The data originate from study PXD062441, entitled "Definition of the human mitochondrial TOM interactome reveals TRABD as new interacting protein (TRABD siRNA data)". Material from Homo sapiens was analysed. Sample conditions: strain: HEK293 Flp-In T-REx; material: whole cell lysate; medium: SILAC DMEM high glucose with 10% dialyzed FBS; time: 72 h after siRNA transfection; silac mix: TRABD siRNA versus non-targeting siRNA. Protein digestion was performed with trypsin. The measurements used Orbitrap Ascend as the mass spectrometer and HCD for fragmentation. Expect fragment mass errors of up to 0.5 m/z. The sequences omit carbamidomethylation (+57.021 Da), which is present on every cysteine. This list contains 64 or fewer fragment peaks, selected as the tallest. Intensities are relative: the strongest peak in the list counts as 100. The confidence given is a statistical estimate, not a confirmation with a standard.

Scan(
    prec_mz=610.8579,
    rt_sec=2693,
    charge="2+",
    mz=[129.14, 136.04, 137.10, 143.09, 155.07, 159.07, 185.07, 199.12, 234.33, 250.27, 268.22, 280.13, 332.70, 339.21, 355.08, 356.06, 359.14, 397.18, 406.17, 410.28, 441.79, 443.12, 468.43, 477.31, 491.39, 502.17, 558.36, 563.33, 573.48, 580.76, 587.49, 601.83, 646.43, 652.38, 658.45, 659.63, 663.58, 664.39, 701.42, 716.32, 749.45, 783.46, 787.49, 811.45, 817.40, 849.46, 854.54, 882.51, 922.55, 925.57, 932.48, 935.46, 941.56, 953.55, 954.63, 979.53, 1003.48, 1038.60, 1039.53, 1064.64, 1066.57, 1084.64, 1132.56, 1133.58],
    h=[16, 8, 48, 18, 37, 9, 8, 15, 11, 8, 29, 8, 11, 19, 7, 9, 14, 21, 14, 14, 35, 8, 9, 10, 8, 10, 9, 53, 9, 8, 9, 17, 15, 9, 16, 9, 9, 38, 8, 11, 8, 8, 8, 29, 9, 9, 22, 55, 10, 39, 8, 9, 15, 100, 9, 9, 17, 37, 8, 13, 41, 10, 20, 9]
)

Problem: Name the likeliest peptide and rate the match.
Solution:
* R[Label:13C(6)15N(4)]IPADTFAALK[Label:13C(6)15N(2)]	99%

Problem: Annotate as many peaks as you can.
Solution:
y_1-H2O 137.10
y_1 155.07
y_2-H2O 250.27
y_2 268.22
b_2 280.13
y_3 339.21
y_4 410.28
b_8²⁺ 441.79
b_5 563.33
parent-H2O²⁺ 601.83
b_6-H2O 646.43
y_6 658.45
y_6 M+1 659.63
b_6 664.39
a_7 783.46
b_7 811.45
b_8 882.51
b_9-H2O 935.46
y_9 941.56
b_9 953.55
b_9 M+1 954.63
b_10 1066.57